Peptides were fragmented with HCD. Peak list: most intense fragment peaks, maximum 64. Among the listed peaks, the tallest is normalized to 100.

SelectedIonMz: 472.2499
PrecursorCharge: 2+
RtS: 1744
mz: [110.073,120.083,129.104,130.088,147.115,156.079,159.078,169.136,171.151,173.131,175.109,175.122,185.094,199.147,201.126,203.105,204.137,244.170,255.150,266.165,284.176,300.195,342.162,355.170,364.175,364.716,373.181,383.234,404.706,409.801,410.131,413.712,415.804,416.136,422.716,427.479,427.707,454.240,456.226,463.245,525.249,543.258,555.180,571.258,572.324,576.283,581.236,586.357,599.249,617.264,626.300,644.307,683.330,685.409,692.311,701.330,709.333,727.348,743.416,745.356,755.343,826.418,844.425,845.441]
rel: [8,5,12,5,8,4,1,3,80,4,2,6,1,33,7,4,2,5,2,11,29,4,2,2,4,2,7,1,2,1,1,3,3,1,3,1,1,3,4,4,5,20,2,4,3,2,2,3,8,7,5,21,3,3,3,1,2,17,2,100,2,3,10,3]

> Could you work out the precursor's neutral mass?
942.485 Da [(m/z − 1.00728) × 2].

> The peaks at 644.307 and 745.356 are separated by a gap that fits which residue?
The peaks are 101.049 apart, matching threonine (T) with residue mass 101.048.

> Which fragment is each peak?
[(110.073, "H immonium"), (129.104, "y1-18"), (130.088, "y1-17"), (147.115, "y1"), (171.151, "a2"), (173.131, "int(VT-28)"), (175.109, "int(TT-28)"), (185.094, "int(TT-18)"), (199.147, "b2"), (201.126, "int(VT)"), (203.105, "int(TT)"), (266.165, "y2-18"), (284.176, "y2"), (300.195, "b3"), (364.175, "y7-18^2+"), (373.181, "y7^2+"), (383.234, "b4-18"), (413.712, "y8-18^2+"), (422.716, "y8^2+"), (456.226, "y4"), (463.245, "precursor-18^2+"), (525.249, "y5-18"), (543.258, "y5"), (626.300, "y6-18"), (644.307, "y6"), (727.348, "y7-18"), (745.356, "y7"), (826.418, "y8-18"), (844.425, "y8")]

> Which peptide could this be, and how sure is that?
VVTTSGDHK (0.99)

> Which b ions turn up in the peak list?
b2 and b3.

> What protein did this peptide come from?
Angio-associated migratory cell protein (AAMP, Q13685), residues 415 to 423.

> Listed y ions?
y1, y2, y4, y5, y6, y7 and y8.